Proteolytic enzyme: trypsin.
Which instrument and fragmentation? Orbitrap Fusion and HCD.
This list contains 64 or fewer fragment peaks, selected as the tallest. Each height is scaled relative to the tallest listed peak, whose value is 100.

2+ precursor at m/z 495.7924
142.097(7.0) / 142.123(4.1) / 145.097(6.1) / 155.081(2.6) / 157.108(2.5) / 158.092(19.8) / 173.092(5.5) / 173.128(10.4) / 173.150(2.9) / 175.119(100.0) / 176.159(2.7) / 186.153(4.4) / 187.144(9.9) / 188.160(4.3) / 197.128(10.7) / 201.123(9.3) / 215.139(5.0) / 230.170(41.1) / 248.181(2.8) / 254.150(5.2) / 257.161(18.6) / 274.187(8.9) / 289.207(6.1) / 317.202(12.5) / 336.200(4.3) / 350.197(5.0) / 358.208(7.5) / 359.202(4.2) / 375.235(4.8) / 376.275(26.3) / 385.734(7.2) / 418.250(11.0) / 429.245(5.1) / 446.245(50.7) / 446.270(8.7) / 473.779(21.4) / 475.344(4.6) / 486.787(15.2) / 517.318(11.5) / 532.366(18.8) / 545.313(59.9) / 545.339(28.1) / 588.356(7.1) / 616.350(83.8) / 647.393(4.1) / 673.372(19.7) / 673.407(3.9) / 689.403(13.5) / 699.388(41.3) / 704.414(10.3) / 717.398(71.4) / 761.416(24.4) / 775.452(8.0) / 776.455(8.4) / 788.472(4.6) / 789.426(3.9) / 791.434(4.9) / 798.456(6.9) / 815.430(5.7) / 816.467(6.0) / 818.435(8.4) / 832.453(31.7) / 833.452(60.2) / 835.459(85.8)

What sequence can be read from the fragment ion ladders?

Since the precursor at m/z 495.7924 has charge 2+, its neutral mass is 989.570 Da.

y series, reading in from the C-terminus, initial value water plus a proton (19.018):
y1 175.119: +156.101 = R
y2 274.187: +99.068 = V
y3 375.235: +101.048 = T
y4 446.270: +71.035 = A
y5 545.339: +99.069 = V
From the last y ion to the whole peptide (MH+): 445.24 = a gap that could be C + L/I, or D + T, or E + S, after taking off the terminal +229.16

b series (read from the N-terminus; start 1.007, a proton):
b1 317.202: +316.195 = S with the terminal +229.16
b2 446.245: +129.043 = E
b3 545.313: +99.068 = V
b4 616.350: +71.037 = A
b5 717.398: +101.048 = T
b6 816.467: +99.069 = V
Between the last b ion and the whole peptide (MH+ - H2O): 156.10 = R

Matched to (tmt)-SEVATVR, 989.571 Da calc.

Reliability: almost certain, 99%
Peak identities:
- 145.097: int. AT-CO
- 155.081: int. AT-H2O
- 157.108: y1-H2O
- 158.092: y1-NH3
- 173.092: int. AT
- 173.128: int. TV-CO
- 175.119: y1
- 201.123: int. TV
- 230.170: whole tag
- 257.161: y2-NH3
- 274.187: y2
- 289.207: a1
- 317.202: b1
- 358.208: y3-NH3
- 375.235: y3
- 418.250: a2
- 429.245: y4-NH3
- 446.245: b2
- 446.270: y4
- 486.787: parent-H2O++
- 517.318: a3
- 545.313: b3
- 545.339: y5
- 588.356: a4
- 616.350: b4
- 689.403: a5
- 699.388: b5-H2O
- 717.398: b5
- 788.472: a6
- 798.456: b6-H2O
- 816.467: b6